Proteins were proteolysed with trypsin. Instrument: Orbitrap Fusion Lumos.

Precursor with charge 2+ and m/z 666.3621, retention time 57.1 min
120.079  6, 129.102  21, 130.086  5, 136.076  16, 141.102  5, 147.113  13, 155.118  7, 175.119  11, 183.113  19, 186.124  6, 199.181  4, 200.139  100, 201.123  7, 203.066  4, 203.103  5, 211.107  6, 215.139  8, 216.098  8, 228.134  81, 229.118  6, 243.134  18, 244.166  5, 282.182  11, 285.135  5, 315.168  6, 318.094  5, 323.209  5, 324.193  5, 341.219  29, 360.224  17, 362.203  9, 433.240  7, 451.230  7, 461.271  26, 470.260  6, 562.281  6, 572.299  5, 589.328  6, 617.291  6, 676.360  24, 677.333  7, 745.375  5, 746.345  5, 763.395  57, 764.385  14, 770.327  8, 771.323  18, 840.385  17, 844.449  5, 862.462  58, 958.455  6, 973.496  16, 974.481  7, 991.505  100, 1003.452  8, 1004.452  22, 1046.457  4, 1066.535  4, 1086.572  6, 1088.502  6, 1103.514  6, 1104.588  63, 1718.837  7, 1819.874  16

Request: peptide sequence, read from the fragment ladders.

Charge 2+ and m/z 666.3621 put the neutral mass of the precursor at 1330.710 Da.

From the C-terminus, the y series, with water plus one proton (19.018) as its origin:
y1 147.113: +128.095 = K
y(n) 360.224: +213.111 = perhaps G + R, or N + V (order unknown)
y(n) 461.271: +101.047 = T
y(n) 589.328: +128.057 = Q
y(n) 676.360: +87.032 = S
y(n) 763.395: +87.035 = S
y(n) 862.462: +99.067 = V
y(n) 991.505: +129.043 = E
y(n) 1104.588: +113.083 = L/I
From the final y ion to the full peptide (MH+): 227.13 = perhaps A + R, or L/I + N, or Q + V (order unknown)

Here is the b series, read from the N-terminus and starting from a proton (1.007):
b2 228.134: +227.127 = perhaps A + R, or L/I + N, or Q + V (order unknown)
b3 341.219: +113.085 = L/I
b4 470.260: +129.041 = E

So far the sequence reads [227.127 Da]LEVSSQT[213.111 Da]K, with masses in place of the unread parts. L stands for leucine or isoleucine, which have the same mass.

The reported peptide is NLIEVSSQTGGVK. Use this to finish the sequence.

The gap of 227.127 is NL, calculated 227.127.
The gap of 213.111 is GGV, calculated 213.111.
Whole peptide: calculated 1330.709 Da, measured 1330.710.

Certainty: secure
Assignments: 147.113 [y1], 360.224 [y4], 461.271 [y5], 589.328 [y6], 676.360 [y7], 763.395 [y8], 862.462 [y9], 991.505 [y10], 1104.588 [y11], 228.134 [b2], 341.219 [b3], 470.260 [b4], 129.102 [y1-H2O], 130.086 [y1-NH3], 572.299 [y6-NH3], 844.449 [y9-H2O], 973.496 [y10-H2O], 974.481 [y10-NH3], 1086.572 [y11-H2O], 211.107 [b2-NH3], 323.209 [b3-H2O], 324.193 [b3-NH3], 200.139 [a2], 201.123 [int EV-CO], 215.139 [int IE-CO], 216.098 [int SQ], 229.118 [int EV], 243.134 [int IE], 315.168 [int TGGV]